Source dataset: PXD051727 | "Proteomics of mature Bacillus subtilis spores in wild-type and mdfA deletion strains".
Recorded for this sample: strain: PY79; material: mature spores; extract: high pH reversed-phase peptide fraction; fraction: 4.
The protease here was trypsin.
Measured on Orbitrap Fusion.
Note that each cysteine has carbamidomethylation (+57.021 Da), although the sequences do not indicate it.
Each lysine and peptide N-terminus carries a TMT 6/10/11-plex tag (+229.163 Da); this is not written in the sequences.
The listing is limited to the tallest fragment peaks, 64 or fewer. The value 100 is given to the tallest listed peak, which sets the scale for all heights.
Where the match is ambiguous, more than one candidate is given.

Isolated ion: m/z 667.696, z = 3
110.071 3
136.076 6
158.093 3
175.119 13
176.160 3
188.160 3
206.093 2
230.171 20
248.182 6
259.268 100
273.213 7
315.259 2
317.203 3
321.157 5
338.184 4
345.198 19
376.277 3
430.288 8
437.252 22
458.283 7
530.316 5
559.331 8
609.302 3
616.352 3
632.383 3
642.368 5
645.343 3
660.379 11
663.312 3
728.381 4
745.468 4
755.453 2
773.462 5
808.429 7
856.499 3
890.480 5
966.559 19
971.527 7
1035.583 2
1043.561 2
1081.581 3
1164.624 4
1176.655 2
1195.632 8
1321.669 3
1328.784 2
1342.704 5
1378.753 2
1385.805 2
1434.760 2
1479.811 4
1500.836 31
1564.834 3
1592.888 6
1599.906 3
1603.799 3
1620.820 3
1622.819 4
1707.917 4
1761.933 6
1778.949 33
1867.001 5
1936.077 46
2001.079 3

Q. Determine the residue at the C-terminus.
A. Arginine [R].

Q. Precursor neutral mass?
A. 2000.066 Da. Working: subtract the proton mass 1.00728 from the m/z, then multiply by 3.

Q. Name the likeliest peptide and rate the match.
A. DITTLM[Oxidation]DKGDVYR, probability 99%

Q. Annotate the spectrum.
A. 175.119 is y1, 338.184 is y2, 437.252 is y3, 609.302 is y5, 966.559 is y6, 1081.581 is y7, 345.198 is b1, 458.283 is b2, 559.331 is b3, 660.379 is b4, 773.462 is b5, 1564.834 is b10, 158.093 is y1-17, 321.157 is y2-17, 1164.624 is y8-64, 1378.753 is y10-64, 1479.811 is y11-64, 1592.888 is y12-64, 642.368 is b4-18, 755.453 is b5-18, 856.499 is b6-64, 971.527 is b7-64, 1328.784 is b8-64, 1385.805 is b9-64, 1500.836 is b10-64, 1599.906 is b11-64, 317.203 is a1, 430.288 is a2, 632.383 is a4, 745.468 is a5, 2001.079 is precursor, 530.316 is int. DKG, 645.343 is int. DKGD, 136.076 is immonium Y, 230.171 is tag ion

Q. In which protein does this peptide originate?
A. Adenine phosphoribosyltransferase (apt, O34443), residues 22 to 34.

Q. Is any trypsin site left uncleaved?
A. Uncut after K8; total 1.

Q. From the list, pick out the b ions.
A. b1, b2, b3, b4, b5 and b10.

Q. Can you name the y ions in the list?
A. y1, y2, y3, y5, y6 and y7.